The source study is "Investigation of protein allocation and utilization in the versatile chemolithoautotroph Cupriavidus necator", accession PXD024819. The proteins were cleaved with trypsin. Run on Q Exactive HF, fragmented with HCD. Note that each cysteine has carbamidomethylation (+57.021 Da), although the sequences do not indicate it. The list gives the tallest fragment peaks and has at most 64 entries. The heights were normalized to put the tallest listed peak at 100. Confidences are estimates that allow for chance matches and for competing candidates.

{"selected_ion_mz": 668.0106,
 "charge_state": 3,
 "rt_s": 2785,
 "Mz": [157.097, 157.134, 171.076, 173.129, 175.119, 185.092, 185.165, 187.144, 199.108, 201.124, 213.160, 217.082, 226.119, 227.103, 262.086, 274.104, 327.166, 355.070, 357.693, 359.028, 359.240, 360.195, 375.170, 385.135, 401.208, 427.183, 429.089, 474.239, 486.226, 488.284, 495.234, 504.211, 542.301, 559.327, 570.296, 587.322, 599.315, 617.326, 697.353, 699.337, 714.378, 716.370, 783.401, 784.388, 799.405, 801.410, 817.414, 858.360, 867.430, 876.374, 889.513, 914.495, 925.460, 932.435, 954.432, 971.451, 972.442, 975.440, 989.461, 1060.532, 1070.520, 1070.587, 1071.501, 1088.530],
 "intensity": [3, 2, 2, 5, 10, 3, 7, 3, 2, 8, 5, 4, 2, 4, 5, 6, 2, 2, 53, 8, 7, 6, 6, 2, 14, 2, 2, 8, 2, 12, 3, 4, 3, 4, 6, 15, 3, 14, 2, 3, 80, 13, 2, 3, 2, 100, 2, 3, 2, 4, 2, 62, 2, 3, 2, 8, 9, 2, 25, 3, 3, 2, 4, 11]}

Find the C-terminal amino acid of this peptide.
Arginine, i.e. R.

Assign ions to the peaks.
175.119 is y1 +R, 359.240 is y3 +AI, 488.284 is y4 +E, 617.326 is y5 +E, 714.378 is y6 +P, 357.693 is y6(2+), 801.410 is y7 +S, 401.208 is y7(2+), 914.495 is y8 +I, 1070.587 is y10 +GV, 213.160 is b2 +LV, 360.195 is b3 +M(+15.99), 474.239 is b4 +N, 587.322 is b5 +I, 716.370 is b6 +E, 817.414 is b7 +T, 932.435 is b8 +D, 989.461 is b9 +G, 1088.530 is b10 +V, 599.315 is y5-H2O, 697.353 is y6-NH3, 783.401 is y7-H2O, 784.388 is y7-NH3, 570.296 is b5-NH3, 699.337 is b6-NH3, 799.405 is b7-H2O, 925.460 is b9-CH4SO, 971.451 is b9-H2O, 972.442 is b9-NH3, 1070.520 is b10-H2O, 1071.501 is b10-NH3, 185.165 is a2, 559.327 is a5, 1060.532 is a10, 157.097 is internal GV, 173.129 is internal IS-CO, 185.092 is internal SP, 199.108 is internal PE-CO, 201.124 is internal IS, 217.082 is internal TD, 227.103 is internal PE, 262.086 is internal M(+15.99)N, 274.104 is internal TDG, 375.170 is internal M(+15.99)NI, 427.183 is internal PEEA, 504.211 is internal M(+15.99)NIE

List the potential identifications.
1. LVM(+15.99)NIETDGVISPEEAIR, 99%

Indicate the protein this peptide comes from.
DNA-directed RNA polymerase subunit alpha (rpoA, Q0K645), residues 197 to 214.

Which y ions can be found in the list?
y1, y3, y4, y5, y6, y7, y8 and y10.

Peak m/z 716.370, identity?
The identity of the m/z 716.370 peak is b6: the first 6 residues (LVMNIE), charge 1+.

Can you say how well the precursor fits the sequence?
Theoretical m/z 668.0102; mass error +0.6 ppm.